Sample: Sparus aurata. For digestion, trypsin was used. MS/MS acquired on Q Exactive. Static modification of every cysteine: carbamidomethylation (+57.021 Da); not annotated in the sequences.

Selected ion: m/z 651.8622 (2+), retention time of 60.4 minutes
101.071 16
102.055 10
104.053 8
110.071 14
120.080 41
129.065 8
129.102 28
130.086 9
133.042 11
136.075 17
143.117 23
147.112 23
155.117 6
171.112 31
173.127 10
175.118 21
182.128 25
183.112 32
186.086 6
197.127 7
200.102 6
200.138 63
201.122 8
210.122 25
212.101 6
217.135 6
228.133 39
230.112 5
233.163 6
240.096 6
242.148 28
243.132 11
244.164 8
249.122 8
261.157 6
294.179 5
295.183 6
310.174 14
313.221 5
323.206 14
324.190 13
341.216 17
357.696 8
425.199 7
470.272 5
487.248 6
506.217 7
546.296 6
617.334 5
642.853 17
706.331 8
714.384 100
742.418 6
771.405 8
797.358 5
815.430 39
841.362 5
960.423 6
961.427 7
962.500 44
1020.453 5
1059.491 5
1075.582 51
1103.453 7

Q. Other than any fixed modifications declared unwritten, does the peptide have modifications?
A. No modifications to list.

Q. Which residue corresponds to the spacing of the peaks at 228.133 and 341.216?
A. Spacing 113.083 -> leucine or isoleucine (L/I), residue mass 113.084.

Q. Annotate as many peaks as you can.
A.
a1: 101.071
immonium F: 120.080
y1: 175.118
internal QA: 200.102
a2: 200.138
b2-18: 210.122
internal TQ-18: 212.101
b2: 228.133
internal TQ: 230.112
internal LF-28: 233.163
internal FT: 249.122
internal LF: 261.157
a3: 313.221
b3-18: 323.206
b3-17: 324.190
b3: 341.216
y7^2: 357.696
b4-18: 470.272
y5: 546.296
y6: 617.334
precursor-18^2: 642.853
y7: 714.384
y8: 815.430
y9: 962.500
y10: 1075.582

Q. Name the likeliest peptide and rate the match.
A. QVLFTPATQAAR, probability 99%

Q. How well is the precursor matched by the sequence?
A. Compared with the calculated m/z (651.8619), the error amounts to +0.5 ppm.

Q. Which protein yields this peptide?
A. Ubiquitin protein ligase E3 component n-recognin 4 (UBR4, A0A671TLH6), residues 4074 to 4085.